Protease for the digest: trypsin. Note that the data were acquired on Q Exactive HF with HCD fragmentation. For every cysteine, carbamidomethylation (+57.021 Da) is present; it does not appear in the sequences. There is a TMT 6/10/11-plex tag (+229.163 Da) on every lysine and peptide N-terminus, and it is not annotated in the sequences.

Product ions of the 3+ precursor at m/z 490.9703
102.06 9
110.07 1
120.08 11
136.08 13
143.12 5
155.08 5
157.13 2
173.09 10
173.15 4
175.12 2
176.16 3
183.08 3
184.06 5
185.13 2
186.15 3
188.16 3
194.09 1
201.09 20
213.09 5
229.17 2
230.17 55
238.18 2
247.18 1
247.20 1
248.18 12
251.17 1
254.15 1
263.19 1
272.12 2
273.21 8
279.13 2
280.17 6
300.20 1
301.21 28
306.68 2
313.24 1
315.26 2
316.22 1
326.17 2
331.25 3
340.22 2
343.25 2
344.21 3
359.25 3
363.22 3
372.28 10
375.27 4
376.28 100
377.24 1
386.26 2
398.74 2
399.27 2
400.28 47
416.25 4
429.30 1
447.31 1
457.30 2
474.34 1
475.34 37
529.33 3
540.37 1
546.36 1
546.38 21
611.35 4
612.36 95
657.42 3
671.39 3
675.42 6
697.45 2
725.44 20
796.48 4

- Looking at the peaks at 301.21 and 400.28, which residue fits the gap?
  It works out to 99.07, which fits valine (V) (residue mass 99.07).

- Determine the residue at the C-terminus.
  K, lysine.

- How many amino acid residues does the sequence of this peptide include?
  10 amino acid residues.

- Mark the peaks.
  y1 +K (376.28) | y2 +V (475.34) | y2^2 (238.18) | y3 +A (546.38) | y4 +E (675.42) | b1 +A (301.21) | b2 +V (400.28) | b4 +PD (612.36) | b5 +L (725.44) | b6 +A (796.48) | y1-NH3 (359.25) | y4-H2O (657.42) | a1 (273.21) | a2 (372.28) | a5 (697.45) | int. LA-CO (157.13) | int. AE-CO (173.09) | int. AE-H2O (183.08) | int. LA (185.13) | int. AE (201.09) | int. PD (213.09) | int. AEA (272.12) | int. PDL (326.17) | immonium E (102.06) | whole tag (230.17)

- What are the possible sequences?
  AVPDLAEAVK, confident, 99%

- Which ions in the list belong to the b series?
  b1, b2, b4, b5 and b6.

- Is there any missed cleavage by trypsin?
  None.

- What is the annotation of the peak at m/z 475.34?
  The peak at m/z 475.34 is y2: the last 2 residues (VK), charge 1+.